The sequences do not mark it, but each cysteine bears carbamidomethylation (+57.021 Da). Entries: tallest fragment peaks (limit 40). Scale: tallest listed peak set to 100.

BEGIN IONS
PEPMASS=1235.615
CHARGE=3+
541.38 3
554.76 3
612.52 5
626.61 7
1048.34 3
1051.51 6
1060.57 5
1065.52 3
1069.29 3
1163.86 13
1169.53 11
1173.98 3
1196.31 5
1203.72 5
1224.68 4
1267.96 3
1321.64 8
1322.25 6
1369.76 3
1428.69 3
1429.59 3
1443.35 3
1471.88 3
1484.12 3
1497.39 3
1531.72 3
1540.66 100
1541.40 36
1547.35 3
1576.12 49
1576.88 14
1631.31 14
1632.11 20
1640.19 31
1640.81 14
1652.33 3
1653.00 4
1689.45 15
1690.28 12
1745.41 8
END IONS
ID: no confident match

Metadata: The sample originates from Homo sapiens. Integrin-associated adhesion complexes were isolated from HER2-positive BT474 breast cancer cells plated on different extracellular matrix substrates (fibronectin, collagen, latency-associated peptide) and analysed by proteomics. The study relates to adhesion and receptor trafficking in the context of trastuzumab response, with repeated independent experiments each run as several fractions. Sample conditions: strain: BT474; material: isolated integrin-associated adhesion complexes. For these measurements the instrument was LTQ FT. The fragment scans are low resolution (about ±0.5 m/z).